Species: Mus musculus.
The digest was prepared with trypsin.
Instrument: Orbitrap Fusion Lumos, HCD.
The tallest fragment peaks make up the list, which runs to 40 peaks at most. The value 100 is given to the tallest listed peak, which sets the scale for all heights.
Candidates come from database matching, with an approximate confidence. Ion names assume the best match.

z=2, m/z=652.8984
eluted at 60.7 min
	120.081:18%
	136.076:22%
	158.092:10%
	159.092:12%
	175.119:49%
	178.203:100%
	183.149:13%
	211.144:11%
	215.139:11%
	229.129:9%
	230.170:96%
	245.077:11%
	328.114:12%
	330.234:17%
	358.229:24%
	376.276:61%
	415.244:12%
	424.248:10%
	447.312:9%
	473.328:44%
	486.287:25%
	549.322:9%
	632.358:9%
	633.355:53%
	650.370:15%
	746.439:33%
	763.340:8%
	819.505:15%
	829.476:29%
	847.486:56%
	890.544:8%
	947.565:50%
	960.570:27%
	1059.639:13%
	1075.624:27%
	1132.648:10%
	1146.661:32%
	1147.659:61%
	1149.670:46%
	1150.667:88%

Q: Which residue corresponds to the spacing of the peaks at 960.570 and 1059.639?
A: Subtraction gives 99.069, which matches the residue mass of valine (V) (99.068).

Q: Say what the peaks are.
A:
175.12,y(1) +R
819.51,y(7)
890.54,y(8) +A
947.57,y(9) +G
358.23,b(1) +[+229.1629]-Q
486.29,b(3) +GA
633.36,b(4) +F
746.44,b(5) +I
847.49,b(6) +T
960.57,b(7) +L
1059.64,b(8) +V
158.09,y(1)-NH3
229.13,y(2)-NH3
829.48,b(6)-H2O
330.23,a(1)
120.08,imm F
230.17,whole tag

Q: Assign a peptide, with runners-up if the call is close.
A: [+229.1629]-QGAFITLVAR
Conf.: 99%
Also possible: n/a

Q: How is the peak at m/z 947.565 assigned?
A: m/z 947.565 is labelled y(9), which refers to the last 9 residues (GAFITLVAR), charge 1+.